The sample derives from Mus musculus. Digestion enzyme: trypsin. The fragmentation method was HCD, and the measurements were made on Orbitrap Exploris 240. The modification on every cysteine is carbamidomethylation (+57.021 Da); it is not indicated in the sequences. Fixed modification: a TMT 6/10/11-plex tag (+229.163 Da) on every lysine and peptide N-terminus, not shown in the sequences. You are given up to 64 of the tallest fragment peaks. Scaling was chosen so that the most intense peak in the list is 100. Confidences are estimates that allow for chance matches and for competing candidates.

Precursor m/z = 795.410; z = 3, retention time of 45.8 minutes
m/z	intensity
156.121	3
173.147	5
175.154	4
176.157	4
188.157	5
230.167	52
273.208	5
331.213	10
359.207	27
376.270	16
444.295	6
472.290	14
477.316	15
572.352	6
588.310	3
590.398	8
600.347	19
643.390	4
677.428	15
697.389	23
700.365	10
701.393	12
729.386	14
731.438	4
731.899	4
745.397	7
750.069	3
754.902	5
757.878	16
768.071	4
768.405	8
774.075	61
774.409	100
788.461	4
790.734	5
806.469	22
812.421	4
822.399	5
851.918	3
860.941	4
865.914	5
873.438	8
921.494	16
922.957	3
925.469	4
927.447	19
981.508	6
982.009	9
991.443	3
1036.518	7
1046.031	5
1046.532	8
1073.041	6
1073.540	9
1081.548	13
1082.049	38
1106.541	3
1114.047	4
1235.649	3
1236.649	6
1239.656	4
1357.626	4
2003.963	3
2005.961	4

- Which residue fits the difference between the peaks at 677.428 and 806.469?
  The distance between the peaks is 129.041, which fits the residue mass of glutamate (E), 129.043.

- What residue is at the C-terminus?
  K, that is, lysine.

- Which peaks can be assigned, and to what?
  376.270 y1; 477.316 y2; 590.398 y3; 677.428 y4; 806.469 y5; 921.494 y6; 1036.518 y7; 697.389 y8²⁺; 754.902 y9²⁺; 359.207 b1; 472.290 b2; 600.347 b3; 729.386 b4; 991.443 b6; 788.461 y5-H2O; 812.421 b5-CH4SO; 927.447 b6-CH4SO; 331.213 a1; 444.295 a2; 572.352 a3; 701.393 a4; 774.075 precursor-CH4SO³⁺; 588.310 internal-DKD; 230.167 whole tag; 774.409 precursor-CH4SO³⁺ isotope

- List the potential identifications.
  ELQEM[Oxidation]DKDDESLTK
Reliability: 0.99
Other candidates: none in contention

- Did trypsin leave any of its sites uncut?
  After K7; 1 in total.

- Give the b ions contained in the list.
  b1, b2, b3, b4 and b6.

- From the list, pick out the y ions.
  y1, y2, y3, y4, y5, y6, y7, y8 and y9.